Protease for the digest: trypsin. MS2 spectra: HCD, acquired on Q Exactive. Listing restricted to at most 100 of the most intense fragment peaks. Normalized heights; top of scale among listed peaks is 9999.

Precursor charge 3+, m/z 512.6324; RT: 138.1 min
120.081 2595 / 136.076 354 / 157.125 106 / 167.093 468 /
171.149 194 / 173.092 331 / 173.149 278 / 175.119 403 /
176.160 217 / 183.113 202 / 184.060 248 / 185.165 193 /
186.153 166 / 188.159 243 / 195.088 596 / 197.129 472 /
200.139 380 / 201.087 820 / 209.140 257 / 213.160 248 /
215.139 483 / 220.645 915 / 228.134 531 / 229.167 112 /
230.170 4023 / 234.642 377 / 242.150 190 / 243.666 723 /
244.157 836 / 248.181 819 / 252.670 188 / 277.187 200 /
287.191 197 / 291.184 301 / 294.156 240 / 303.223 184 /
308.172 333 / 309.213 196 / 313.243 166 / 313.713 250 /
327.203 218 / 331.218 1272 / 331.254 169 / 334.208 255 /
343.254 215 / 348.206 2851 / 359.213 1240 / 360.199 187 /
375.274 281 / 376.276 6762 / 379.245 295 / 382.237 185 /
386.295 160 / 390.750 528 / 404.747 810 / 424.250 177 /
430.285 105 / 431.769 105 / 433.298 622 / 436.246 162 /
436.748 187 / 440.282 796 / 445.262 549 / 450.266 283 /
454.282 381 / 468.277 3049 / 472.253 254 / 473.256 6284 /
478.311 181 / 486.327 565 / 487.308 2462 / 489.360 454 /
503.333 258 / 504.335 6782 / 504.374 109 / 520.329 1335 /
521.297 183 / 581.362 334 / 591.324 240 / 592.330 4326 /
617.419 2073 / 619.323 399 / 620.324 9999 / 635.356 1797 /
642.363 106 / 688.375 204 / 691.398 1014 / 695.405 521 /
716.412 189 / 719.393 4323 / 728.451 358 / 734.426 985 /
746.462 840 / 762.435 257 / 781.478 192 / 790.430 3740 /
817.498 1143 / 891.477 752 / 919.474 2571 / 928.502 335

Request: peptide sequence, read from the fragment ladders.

The precursor appears at m/z 512.6324 with charge 3+; its neutral mass is 1534.875 Da.

y ladder as read from the C-terminus, with water plus a proton (19.018) as the base:
y1 376.276: +357.258 = K(+229.16)
y2 504.335: +128.059 = Q
y3 617.419: +113.084 = L/I
y4 746.462: +129.043 = E
y5 817.498: +71.036 = A
Subtract the last y ion from the whole peptide (MH+): 718.38 = a gap, left open

b ions, from the N-terminus, starting at a proton (1.007):
b1 359.213: +358.206 = E with the terminal +229.16
b2 473.256: +114.043 = N
b3 620.324: +147.068 = F
b4 719.393: +99.069 = V
b5 790.430: +71.037 = A
b6 919.474: +129.044 = E
MH+ less water exceeds the last b ion by 598.40, corresponding to a gap, left open

With a calculated mass of 1534.876 Da, (tmt)-ENFVAEIQK(tmt) is the matched peptide. Caveat: nothing in these steps tells L from I.

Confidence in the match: high, 99%
Matched peaks:
m/z 620.324: b3
m/z 504.335: y2
m/z 376.276: y1
m/z 473.256: b2
m/z 592.330: a3
m/z 719.393: b4
m/z 230.170: whole tag
m/z 790.430: b5
m/z 120.081: imm F
m/z 919.474: b6
m/z 487.308: y2-NH3
m/z 617.419: y3
m/z 331.218: a1
m/z 359.213: b1
m/z 817.498: y5
m/z 691.398: a4
m/z 746.462: y4
m/z 244.157: y2-NH3++
m/z 201.087: int AE
m/z 891.477: a6
m/z 486.327: y2-H2O
m/z 445.262: a2
m/z 728.451: y4-H2O
m/z 173.092: int AE-CO
m/z 762.435: a5
m/z 309.213: y3++
m/z 242.150: int IQ
m/z 252.670: y2++